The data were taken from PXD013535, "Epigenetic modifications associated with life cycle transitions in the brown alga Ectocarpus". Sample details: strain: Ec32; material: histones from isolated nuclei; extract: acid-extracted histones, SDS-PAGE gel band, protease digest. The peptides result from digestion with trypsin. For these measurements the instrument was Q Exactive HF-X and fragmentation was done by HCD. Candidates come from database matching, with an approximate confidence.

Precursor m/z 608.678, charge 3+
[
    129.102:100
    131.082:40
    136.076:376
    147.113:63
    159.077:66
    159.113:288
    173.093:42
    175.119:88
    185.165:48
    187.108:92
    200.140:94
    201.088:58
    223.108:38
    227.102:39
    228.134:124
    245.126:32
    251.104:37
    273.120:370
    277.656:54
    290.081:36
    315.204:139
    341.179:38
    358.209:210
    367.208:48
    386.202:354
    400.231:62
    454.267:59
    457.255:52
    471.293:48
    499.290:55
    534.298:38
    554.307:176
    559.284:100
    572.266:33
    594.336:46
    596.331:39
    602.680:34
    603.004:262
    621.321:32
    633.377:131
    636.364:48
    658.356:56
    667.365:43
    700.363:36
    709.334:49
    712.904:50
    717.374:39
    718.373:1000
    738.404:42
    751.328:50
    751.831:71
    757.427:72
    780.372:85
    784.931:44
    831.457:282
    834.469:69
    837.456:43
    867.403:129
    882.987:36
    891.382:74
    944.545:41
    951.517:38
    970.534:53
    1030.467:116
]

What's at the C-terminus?
Arginine, i.e. R.

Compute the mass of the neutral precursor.
A neutral mass of 1823.012 Da follows from (m/z − 1.00728) × 3.

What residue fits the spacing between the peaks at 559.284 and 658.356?
Measured gap 99.072 versus residue mass 99.068: a match to valine (V).

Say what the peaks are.
175.12 = y1; 400.23 = y4; 457.26 = b9^2+; 559.28 = b5; 596.33 = y6-NH3; 602.68 = p-H2O^3+; 603.00 = p-NH3^3+; 633.38 = y14^2+; 658.36 = b6; 667.37 = y7-NH3; 712.90 = b15^2+; 738.40 = y8-NH3; 757.43 = b7; 784.93 = y17^2+; 834.47 = y18^2+; 951.52 = y11-NH3; 970.53 = b10

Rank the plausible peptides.
- RVSTDVVVGGVAAGRPAGR - almost certain, 99%